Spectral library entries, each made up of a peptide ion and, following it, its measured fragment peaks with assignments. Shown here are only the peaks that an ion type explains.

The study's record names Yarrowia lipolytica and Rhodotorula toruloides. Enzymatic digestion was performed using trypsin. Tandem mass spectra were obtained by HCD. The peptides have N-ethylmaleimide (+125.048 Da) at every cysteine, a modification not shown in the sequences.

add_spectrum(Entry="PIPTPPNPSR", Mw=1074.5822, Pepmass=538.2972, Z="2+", mz=[171.112, 175.119, 183.149, 199.107, 211.144, 334.180, 384.705, 424.226, 433.231, 489.774, 529.293, 570.300, 667.354, 768.399, 847.438, 865.454], h=[788, 473, 3647, 1205, 1720, 9999, 344, 442, 5463, 238, 1338, 549, 3967, 449, 352, 7807], ion=["internal PT-CO", "y(1)", "a(2)", "internal PT", "b(2)", "y(6)(2+)", "y(7)(2+)", "y(8)-H2O(2+)", "y(8)(2+)", "y(9)(2+)", "prec-H2O(2+)", "y(5)", "y(6)", "y(7)", "y(8)-H2O", "y(8)"])
Conf.: 99%

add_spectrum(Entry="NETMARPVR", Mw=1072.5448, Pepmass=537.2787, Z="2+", mz=[158.091, 175.118, 216.096, 226.081, 244.091, 327.129, 328.113, 345.139, 354.212, 365.212, 371.238, 406.731, 407.222, 415.735, 458.169, 476.182, 480.256, 510.313, 528.272, 528.765, 581.350, 598.374, 686.292, 703.317, 712.389, 729.417, 813.438, 830.464, 871.443, 882.410, 899.437, 942.478], h=[320, 5908, 2459, 1053, 3141, 832, 259, 1175, 600, 525, 3185, 262, 347, 9635, 403, 254, 873, 1105, 3339, 9999, 2954, 377, 226, 1917, 3095, 445, 5708, 974, 2371, 233, 5105, 343], ion=["y(1)-NH3", "y(1)", "a(2)", "b(2)-H2O", "b(2)", "b(3)-H2O", "b(3)-NH3", "b(3)", "y(3)-NH3", "y(6)(2+)", "y(3)", "y(7)-H2O(2+)", "y(7)-NH3(2+)", "y(7)(2+)", "b(4)-H2O", "b(4)", "y(8)(2+)", "y(4)-NH3", "prec-H2O(2+)", "prec-NH3(2+)", "y(5)-NH3", "y(5)", "b(6)-NH3", "b(6)", "y(6)-NH3", "y(6)", "y(7)-NH3", "y(7)", "a(8)", "b(8)-NH3", "b(8)", "y(8)-NH3"])
Conf.: 99%

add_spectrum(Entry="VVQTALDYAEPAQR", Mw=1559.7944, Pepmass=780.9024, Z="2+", mz=[171.148, 175.118, 199.143, 212.102, 228.133, 230.113, 327.200, 410.241, 428.249, 471.266, 481.274, 499.286, 600.312, 671.346, 672.830, 681.841, 727.393, 771.898, 834.409, 949.435, 1062.519, 1133.555, 1234.607, 1362.666], h=[1617, 867, 1140, 948, 848, 950, 1917, 948, 1002, 7395, 1443, 883, 1989, 3446, 2684, 995, 743, 1333, 5496, 8113, 9999, 5205, 6471, 2310], ion=["a(2)", "y(1)", "b(2)", "internal QT-H2O", "internal VQ", "internal QT", "b(3)", "b(4)-H2O", "b(4)", "y(4)", "b(5)-H2O", "b(5)", "y(5)", "y(6)", "y(12)-H2O(2+)", "y(12)(2+)", "b(7)", "prec-H2O(2+)", "y(7)", "y(8)", "y(9)", "y(10)", "y(11)", "y(12)"])
Conf.: 99%